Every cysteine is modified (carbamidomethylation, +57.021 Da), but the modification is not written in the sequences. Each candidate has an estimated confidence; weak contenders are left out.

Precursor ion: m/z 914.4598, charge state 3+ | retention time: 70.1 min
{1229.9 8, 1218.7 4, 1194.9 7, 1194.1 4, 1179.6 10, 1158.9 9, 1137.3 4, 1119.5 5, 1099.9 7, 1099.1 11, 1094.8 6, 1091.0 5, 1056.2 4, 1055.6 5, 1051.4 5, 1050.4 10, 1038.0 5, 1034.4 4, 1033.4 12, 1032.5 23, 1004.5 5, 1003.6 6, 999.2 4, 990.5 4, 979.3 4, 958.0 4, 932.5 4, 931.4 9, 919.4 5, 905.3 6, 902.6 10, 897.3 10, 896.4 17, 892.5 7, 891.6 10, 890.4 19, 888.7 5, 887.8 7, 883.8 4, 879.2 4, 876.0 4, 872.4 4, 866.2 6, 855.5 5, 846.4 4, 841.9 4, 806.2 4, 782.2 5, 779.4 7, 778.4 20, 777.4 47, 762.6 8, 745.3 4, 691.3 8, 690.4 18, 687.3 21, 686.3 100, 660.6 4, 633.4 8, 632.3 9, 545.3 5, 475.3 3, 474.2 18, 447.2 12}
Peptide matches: {"IAVAAQNCYKVTN(deam)GAFTGEISPGMIK": "fairly high"}
Modified residues: deamidation on N13
Molecular formula: C120H193N31O38S2
Theoretical neutral mass: 2740.3564 Da
Error: +0.4 ppm
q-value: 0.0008
From protein: Triosephosphate isomerase (Tpi1, P17751)
Position in protein: 60-85
Order not fixed by the main ion series: I1-A4, Q6-Y9, T12-A15, G18-E19, P22-K26
Fragment ions: 686.3 -> y19-H2O³⁺ or y19-NH3³⁺; 1032.5 -> y10; 1033.4 -> y10 M+1; 1099.1 -> b21²⁺; 1179.6 -> y11; 931.4 -> y9; 632.3 -> y6; 1158.9 -> y21²⁺; 762.6 -> y15²⁺; 855.5 -> b16²⁺; 1119.5 -> b10; 1055.6 -> b20²⁺; 545.3 -> y5; 1218.7 -> b11; 745.3 -> y7; 876.0 -> y17²⁺; 932.5 -> y9 M+1; 1194.1 -> y22²⁺

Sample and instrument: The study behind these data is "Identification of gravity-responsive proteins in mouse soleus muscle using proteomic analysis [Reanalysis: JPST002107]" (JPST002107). Sample origin: Mus musculus. Proteolysis was carried out with trypsin. Note that the data were acquired on LTQ Orbitrap Elite with CID fragmentation. Fragment m/z values are accurate only to about 0.5.